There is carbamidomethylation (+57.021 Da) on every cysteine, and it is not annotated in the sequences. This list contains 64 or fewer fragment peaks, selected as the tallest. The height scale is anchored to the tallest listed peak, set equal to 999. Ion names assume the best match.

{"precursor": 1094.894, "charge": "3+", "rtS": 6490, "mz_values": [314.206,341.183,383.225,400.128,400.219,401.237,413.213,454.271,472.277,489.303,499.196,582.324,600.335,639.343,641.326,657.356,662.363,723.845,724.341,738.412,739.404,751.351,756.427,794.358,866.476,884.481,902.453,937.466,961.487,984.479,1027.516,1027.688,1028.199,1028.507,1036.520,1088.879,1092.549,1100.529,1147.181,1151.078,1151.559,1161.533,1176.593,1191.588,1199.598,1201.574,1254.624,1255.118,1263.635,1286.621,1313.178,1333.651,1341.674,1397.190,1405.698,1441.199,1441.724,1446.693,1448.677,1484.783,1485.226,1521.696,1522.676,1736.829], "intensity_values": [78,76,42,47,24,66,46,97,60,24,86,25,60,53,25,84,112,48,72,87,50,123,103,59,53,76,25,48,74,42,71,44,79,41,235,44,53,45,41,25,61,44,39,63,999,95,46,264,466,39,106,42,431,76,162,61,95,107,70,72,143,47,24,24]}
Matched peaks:
- y5, 662.363
- y15^2, 937.466
- y17^2 +PT, 1036.520
- y18^2 +Q, 1100.529
- y19^2 +T, 1151.078
- y20^2 +P, 1199.598
- y21^2 +Q, 1263.635
- y22^2 +V, 1313.178
- y23^2 +G, 1341.674
- y24^2 +Q, 1405.698
- y25^2 +A, 1441.199
- b3 +SLL, 314.206
- b4 +S, 401.237
- b5 +A, 472.277
- b6 +Q, 600.335
- b7 +G, 657.356
- b8 +V, 756.427
- b9 +Q, 884.481
- y17-H2O^2, 1027.516
- y21-H2O^2, 1254.624
- y21-NH3^2, 1255.118
- y24-NH3^2, 1397.190
- b4-H2O, 383.225
- b5-H2O, 454.271
- b6-H2O, 582.324
- b7-H2O, 639.343
- b8-H2O, 738.412
- b8-NH3, 739.404
- b9-H2O, 866.476
- p-NH3^3, 1088.879
- LSAQ internal, 400.219
- QGVQ internal, 413.213
Leading candidate: SLLSAQGVQPTQPTAFEFVRPYSDYLNPR selected as M+1
Confidence: strong, 90%
Molecular formula: C149H225N39O45; Source protein: Cyclin-T1 (CCNT1, O60563); Taxon: Homo sapiens; Order taken from the database: S1-L3, P13-T14, A15-D24, Y25-R29

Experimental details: The sample material stems from Homo sapiens. Conditions of this sample: strain: U2OS; treatment: hydroxyurea; time: 2 h; extract: His10-SUMO-2 conjugate purification (denaturing). Which fragmentation method? HCD.